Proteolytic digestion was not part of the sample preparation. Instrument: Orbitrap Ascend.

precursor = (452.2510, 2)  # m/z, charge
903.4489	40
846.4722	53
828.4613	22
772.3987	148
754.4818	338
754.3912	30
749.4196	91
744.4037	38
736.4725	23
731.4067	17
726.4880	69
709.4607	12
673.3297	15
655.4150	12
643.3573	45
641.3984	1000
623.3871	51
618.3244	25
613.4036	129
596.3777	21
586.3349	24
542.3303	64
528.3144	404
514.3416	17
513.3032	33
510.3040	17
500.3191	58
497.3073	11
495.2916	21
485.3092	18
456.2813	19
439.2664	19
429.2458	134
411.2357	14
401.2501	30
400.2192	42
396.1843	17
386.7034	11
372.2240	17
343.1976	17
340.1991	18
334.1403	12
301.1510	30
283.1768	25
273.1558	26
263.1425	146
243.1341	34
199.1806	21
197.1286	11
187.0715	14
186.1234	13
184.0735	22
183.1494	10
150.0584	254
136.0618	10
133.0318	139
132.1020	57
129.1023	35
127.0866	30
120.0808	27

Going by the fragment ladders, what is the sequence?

The precursor has m/z 452.2510 and charge 2+, which gives a neutral mass of 902.487 Da.

Series: y; read from: C-terminus; start: water plus a proton (19.018):
y1 132.1020: +113.0842 = L/I
y ion 749.4196: +617.3176 = an unresolved gap
y ion 846.4722: +97.0526 = P
From the last y ion to the whole peptide (MH+): 57.02 = G

b ions read from the N-terminal end; the starting point is a proton (1.007):
b ion 340.1991: +339.1918 = an unresolved gap
b ion 439.2664: +99.0673 = V
b ion 586.3349: +147.0685 = F
b ion 643.3573: +57.0224 = G
b ion 772.3987: +129.0414 = E
Gap from the last b ion to MH+ - H2O: 113.09 = L/I

The complement of y 749.4196 lies 185.12 from b 340.1991: maybe G + K; order not shown

These singly charged ions give only part of the sequence: GP(185.12 Da)VFGEL. I and L are not distinguished.

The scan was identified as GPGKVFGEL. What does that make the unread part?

The gap of 185.12 is GK, calculated 185.116.
Peptide mass: 902.486 Da (calculated).

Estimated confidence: 99%
What each peak is: y1 +L = 132.10, y7 = 749.42, y8 +P = 846.47, b4 = 340.20, b5 +V = 439.27, b6 +F = 586.33, b7 +G = 643.36, b8 +E = 772.40, b8++ = 386.70, y2-H2O = 243.13, y7-H2O = 731.41, y8-H2O = 828.46, b8-H2O = 754.39, a2 = 127.09, a8 = 744.40, imm. F = 120.08